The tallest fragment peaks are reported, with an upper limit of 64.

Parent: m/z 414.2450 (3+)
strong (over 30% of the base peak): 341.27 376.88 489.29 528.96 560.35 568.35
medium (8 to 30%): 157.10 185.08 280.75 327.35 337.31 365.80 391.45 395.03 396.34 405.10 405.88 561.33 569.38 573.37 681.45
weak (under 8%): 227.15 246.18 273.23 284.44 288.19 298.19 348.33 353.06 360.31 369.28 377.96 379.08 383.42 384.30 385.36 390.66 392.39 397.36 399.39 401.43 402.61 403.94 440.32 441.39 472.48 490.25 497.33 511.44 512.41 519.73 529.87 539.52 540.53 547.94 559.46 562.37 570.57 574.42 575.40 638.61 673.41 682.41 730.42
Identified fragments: a2+ (157.10) | b2+ (185.08) | y2+ (246.18) | y5++ (280.75) | b3+ (298.19) | y6++ (337.31) | b8++ (341.27) | y3+ (360.31) | y7++ (365.80) | b4+ (369.28) | b9++ (376.88) | b5+ (440.32) | y4+ (489.29) | y4+ isotope (490.25) | b6+ (511.44) | b6+ isotope (512.41) | y11++ (528.96) | y5+ (560.35) | y5+ isotope (561.33) | b7+ (568.35) | b7+ isotope (569.38) | y6+ (673.41) | b8+ (681.45) | b8+ isotope (682.41) | y7+ (730.42)
Proposed peptide: AILAAAGIAENVK
Conf.: confident, 99%
Chemical formula: C55H97N15O17 | Calculated mass: 1239.7187 Da | Precursor error: -4.4 ppm | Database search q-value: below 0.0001 | Precursor neutral mass: 1239.713 Da | Residues the ladder does not order: A1-I2, V12-K13

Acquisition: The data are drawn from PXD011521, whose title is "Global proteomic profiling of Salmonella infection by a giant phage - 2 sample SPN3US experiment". Proteins were subjected to digestion with trypsin. Instrument: LTQ Orbitrap Velos. Fragment tolerance: 0.5 m/z.